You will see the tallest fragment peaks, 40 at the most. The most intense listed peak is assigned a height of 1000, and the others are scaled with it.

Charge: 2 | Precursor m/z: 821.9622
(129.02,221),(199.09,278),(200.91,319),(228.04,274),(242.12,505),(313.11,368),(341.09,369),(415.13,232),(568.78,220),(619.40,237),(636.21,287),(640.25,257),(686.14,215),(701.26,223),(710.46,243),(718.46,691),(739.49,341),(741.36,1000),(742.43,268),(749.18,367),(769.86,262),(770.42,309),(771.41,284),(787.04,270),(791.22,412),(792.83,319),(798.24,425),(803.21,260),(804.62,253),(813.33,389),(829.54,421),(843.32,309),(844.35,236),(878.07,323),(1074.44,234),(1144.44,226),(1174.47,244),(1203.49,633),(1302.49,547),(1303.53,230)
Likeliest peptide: LGAVVEAFDIRPEVK, probability 0.99
Mods: none
Chemical formula: C75H123N19O22
Share of listed intensity explained: 41%
Species: Trichodesmium erythraeum
Neutral mass: 1641.910 Da
Matched peaks:
- y6, 741.36
- y10, 1203.49
- y11, 1302.49
- b3, 242.12
- parent-H2O++, 813.33
- b4, 341.09
- a4, 313.11
- y2-H2O, 228.04
- y6 isotope, 742.43
- b7, 640.25
- y9, 1074.44
- y11 isotope, 1303.53
- y12++, 701.26
- y1-H2O, 129.02

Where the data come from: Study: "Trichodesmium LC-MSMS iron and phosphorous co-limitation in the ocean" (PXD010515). The sample material stems from Trichodesmium erythraeum IMS101. Sample conditions: strain: IMS101. Proteins were digested with trypsin. Measured on Orbitrap Fusion. Low-resolution MS/MS; allow 0.5 m/z on fragment masses.